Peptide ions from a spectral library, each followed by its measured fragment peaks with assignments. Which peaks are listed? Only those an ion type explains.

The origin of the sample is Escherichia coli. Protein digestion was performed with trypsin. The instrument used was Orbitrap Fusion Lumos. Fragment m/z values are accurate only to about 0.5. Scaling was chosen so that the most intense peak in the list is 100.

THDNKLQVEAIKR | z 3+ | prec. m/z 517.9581
mass=175.1, height=100 (y1)
mass=211.1, height=17 (a2)
mass=239.1, height=57 (b2)
mass=286.1, height=12 (y2-NH3)
mass=303.3, height=17 (y2)
mass=354.2, height=36 (b3)
mass=358.2, height=11 (y6++)
mass=416.2, height=18 (y3)
mass=468.2, height=16 (b4)
mass=487.3, height=67 (y4)
mass=488.2, height=17 (y4 M+1)
mass=542.8, height=8 (y9++)
mass=616.4, height=90 (y5)
mass=617.3, height=24 (y5 M+1)
mass=657.3, height=11 (y11++)
mass=715.4, height=78 (y6)
mass=716.4, height=29 (y6 M+1)
mass=843.5, height=57 (y7)
mass=844.5, height=31 (y7 M+1)
mass=956.5, height=27 (y8)
Conf.: very strong